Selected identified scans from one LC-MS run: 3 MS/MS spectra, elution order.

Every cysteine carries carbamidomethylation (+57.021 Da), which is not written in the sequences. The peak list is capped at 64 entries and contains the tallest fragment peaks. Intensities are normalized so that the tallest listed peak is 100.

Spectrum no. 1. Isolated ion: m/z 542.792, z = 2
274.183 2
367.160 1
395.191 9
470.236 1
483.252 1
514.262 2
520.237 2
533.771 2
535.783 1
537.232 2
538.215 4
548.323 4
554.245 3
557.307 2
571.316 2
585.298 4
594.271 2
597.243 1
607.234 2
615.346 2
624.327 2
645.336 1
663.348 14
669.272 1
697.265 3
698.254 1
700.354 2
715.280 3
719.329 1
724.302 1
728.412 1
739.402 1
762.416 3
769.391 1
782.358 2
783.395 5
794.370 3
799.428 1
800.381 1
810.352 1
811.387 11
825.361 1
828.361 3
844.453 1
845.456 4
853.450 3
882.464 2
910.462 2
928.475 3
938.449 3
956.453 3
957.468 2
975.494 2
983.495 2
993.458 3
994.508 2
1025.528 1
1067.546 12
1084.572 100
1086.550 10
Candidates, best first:
1. REVEAPEVR (fairly high, 90%)
Taxon: Mus musculus; Observed mass: 1083.569 Da
Identified fragments:
274.183 y2
483.252 y4-NH3
514.262 b4
571.316 y5
585.298 b5
700.354 y6
783.395 a7
794.370 b7-NH3
799.428 y7
811.387 b7
882.464 a8
910.462 b8
928.475 y8
1084.572 precursor

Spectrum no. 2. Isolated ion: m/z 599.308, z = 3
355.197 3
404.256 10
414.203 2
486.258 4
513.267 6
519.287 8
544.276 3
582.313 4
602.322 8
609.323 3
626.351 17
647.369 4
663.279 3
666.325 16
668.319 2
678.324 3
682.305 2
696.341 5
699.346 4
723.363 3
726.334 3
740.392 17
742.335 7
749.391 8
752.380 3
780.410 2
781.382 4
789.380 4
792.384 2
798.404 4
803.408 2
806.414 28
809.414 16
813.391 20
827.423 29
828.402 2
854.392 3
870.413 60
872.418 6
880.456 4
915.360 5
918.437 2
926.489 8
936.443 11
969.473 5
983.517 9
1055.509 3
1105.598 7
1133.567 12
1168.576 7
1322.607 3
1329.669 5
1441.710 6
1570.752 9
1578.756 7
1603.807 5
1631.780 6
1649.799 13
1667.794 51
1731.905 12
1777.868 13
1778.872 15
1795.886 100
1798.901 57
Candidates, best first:
1. KPEGTINSVGFM(ox)DTRK (high, 99%)
Taxon: Mus musculus; Observed mass: 1794.902 Da
Identified fragments:
355.197 b3
404.256 y3
513.267 b5
519.287 y4
602.322 y5-CH4SO
609.323 b6-NH3
626.351 b6
666.325 y5
723.363 b7-NH3
740.392 b7
749.391 y6-CH4SO
806.414 y7-CH4SO
809.414 b8-H2O
813.391 y6
827.423 b8
870.413 y7
926.489 b9
969.473 y8
983.517 b10
1441.710 y13
1570.752 y14
1603.807 y15-CH4SO
1631.780 b15-H2O
1649.799 b15
1667.794 y15
1795.886 precursor

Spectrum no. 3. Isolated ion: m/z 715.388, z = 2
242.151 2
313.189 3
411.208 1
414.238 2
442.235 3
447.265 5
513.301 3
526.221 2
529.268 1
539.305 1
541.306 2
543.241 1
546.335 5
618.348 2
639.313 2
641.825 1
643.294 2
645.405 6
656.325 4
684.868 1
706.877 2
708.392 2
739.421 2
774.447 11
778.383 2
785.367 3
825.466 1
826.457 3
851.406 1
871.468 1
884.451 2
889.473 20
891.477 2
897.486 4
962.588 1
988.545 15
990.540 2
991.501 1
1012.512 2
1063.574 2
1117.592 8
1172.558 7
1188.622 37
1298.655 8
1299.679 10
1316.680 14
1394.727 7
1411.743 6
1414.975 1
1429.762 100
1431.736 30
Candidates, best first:
1. LQAEVDEVVGSKR (high, 99%)
Taxon: Mus musculus; Observed mass: 1428.761 Da
Identified fragments:
242.151 b2
313.189 b3
414.238 a4
442.235 b4
447.265 y4
513.301 a5
541.306 b5
546.335 y5
645.405 y6
656.325 b6
706.877 precursor-NH3++
774.447 y7
785.367 b7
871.468 y8-H2O
889.473 y8
988.545 y9
1117.592 y10
1188.622 y11
1298.655 y12-H2O
1316.680 y12
1429.762 precursor

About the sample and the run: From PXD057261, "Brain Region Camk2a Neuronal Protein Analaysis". The specimen is from Mus musculus. Sample details: extract: BONCAT-labelled protein enrichment (DBCO beads). Digested with trypsin. Instrument for these spectra: timsTOF Pro.